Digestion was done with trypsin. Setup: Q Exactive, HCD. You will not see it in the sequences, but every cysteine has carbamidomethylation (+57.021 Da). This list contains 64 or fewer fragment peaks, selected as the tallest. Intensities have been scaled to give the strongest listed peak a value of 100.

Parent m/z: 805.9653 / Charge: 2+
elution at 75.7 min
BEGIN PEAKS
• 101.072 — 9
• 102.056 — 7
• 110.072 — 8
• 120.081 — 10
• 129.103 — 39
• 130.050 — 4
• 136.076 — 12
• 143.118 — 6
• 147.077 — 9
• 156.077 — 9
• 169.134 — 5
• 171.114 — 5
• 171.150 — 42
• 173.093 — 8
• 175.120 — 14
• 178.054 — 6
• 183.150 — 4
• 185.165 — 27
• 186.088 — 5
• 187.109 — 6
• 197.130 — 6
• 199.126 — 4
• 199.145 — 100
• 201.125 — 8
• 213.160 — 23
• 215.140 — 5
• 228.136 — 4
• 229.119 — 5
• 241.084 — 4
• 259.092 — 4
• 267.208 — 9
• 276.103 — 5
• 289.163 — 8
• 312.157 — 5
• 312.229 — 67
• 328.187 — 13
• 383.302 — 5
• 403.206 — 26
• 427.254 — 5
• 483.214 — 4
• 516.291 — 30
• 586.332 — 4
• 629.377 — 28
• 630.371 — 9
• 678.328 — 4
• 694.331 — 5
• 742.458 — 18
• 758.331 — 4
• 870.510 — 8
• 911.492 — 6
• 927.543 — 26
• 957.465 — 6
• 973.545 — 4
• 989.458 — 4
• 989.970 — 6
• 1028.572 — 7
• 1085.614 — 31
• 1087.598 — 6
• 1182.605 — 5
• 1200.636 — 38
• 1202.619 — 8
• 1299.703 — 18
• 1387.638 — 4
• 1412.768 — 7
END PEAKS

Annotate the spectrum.
199.145	b2
312.229	b3
171.150	a2
1200.636	y11
1085.614	y10
516.291	y4
629.377	y5
185.165	int. VL-CO
927.543	y8
403.206	y3
213.160	int. VL
1299.703	y12
742.458	y6
175.120	y1
328.187	int. LVD
101.072	immonium Q
870.510	y7
289.163	y2
427.254	y7-NH3++
186.088	int. GQ
228.136	int. IN

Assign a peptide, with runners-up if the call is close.
VVLVDGTGQIIINNR (0.99)

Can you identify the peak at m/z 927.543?
At m/z 927.543: y8, corresponding to the last 8 residues (GQIIINNR), charge 1+.

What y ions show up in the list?
y1, y2, y3, y4, y5, y6, y7, y8, y10, y11 and y12.